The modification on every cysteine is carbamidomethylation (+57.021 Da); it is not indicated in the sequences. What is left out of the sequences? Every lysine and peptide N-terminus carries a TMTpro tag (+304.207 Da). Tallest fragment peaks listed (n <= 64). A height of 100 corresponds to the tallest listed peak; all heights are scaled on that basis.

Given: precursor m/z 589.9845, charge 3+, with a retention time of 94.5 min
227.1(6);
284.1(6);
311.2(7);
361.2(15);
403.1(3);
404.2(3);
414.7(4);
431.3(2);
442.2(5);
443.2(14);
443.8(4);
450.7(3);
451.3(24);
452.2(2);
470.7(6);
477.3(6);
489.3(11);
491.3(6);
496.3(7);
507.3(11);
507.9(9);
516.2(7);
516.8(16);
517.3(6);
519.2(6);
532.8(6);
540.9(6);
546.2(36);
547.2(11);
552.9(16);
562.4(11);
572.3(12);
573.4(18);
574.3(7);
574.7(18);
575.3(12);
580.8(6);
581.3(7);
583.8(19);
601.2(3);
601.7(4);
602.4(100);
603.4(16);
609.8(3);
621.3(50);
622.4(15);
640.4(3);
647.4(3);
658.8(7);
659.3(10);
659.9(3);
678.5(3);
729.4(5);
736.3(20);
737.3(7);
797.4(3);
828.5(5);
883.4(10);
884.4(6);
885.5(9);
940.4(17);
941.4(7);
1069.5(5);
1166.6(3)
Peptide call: ALLPEGFDPYWR (very strong, 99%)
Formula: C79[13C]7H123N17[15N]2O21 | Precursor mass error: +0.0 ppm | Bond coverage: 9 of 11 | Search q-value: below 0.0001 | Protein: FAD-binding domain-containing protein (KY5_7557, A0A291QMA7) | Residues: 174-185 | Protein's organism: Streptomyces formicae | Observed mass: 1766.932 Da | Order taken from the database: A1-L2, P9-Y10
Ion assignments: 602.4 b3; 621.3 y4; 736.3 y5; 583.8 y9^2; 574.7 y9-H2O^2 or b8^2; 940.4 y7; 516.8 b7^2; 603.4 b3 isotope; 622.4 y4 isotope; 361.2 y2; 443.2 b6^2; 489.3 b2; 883.4 y6; 885.5 b6; 507.9 b7-H2O^2; 737.3 y5 isotope; 941.4 y7 isotope; 311.2 y4^2; 884.4 y6 isotope; 470.7 y7^2; 1069.5 y8; 442.2 y6^2; 828.5 b5; 1166.6 y9; 797.4 b11^2; 640.4 y10^2

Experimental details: The sample originates from Streptomyces formicae. The sample: material: whole-cell biomass; medium: SFM agar; time: 5 days growth. Protein cleavage by trypsin. Instrument used: Orbitrap Eclipse. Fragmentation used: CID. Fragment m/z values are accurate only to about 0.5.